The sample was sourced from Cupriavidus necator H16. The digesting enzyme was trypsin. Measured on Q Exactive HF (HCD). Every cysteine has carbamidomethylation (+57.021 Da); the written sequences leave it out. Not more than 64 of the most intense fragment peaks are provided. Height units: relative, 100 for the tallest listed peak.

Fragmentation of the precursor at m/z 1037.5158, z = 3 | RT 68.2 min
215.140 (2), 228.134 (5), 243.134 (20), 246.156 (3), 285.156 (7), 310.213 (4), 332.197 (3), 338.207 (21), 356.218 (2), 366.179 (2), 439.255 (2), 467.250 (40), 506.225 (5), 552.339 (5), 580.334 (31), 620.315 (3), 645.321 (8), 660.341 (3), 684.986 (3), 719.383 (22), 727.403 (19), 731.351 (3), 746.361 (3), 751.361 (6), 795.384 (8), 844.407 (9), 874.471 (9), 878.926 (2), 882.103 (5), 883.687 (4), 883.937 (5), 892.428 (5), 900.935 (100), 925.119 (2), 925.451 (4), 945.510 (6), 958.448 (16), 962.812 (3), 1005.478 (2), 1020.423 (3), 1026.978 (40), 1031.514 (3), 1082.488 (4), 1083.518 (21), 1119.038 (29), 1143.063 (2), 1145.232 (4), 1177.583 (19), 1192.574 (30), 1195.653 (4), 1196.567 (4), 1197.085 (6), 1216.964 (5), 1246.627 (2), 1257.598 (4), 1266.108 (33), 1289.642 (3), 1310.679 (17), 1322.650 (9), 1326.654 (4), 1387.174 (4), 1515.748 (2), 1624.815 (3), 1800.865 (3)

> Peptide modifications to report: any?
Yes. The peptide carries the following: cyclisation to pyroglutamate on the N-terminus.

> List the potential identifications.
  (pyro)-QILEIFFAIHDPTTPDRQGNDVGPQYR, very strong, 99%

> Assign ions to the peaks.
y5+ = 620.315, y6+ +V = 719.383, y9+ +GND = 1005.478, y11+ +RQ = 1289.642, y11++ = 645.321, y13++ +PD = 751.361, y16+ +PTT = 1800.865, y16++ = 900.935, y17++ +D = 958.448, y18++ +H = 1026.978, y19++ +I = 1083.518, y20++ +A = 1119.038, y21++ +F = 1192.574, y22++ +F = 1266.108, y23++ +I = 1322.650, y24+++ +E = 925.119, y25+++ +L = 962.812, b3+ +(pyro)-QIL = 338.207, b4+ +E = 467.250, b5+ +I = 580.334, b6+ +F = 727.403, b7+ +F = 874.471, b8+ +A = 945.510, b10+ +IH = 1195.653, b11+ +D = 1310.679, b25++ = 1387.174, y16-NH3++ = 892.428, y22-NH3++ = 1257.598, a3+ = 310.213, a4+ = 439.255, a5+ = 552.339, parent-H2O+++ = 1031.514, internal-LE-CO = 215.140, internal-LE = 243.134, internal-FAI = 332.197, internal-ILE = 356.218, internal-FFA = 366.179, y24+++ iso1 = 925.451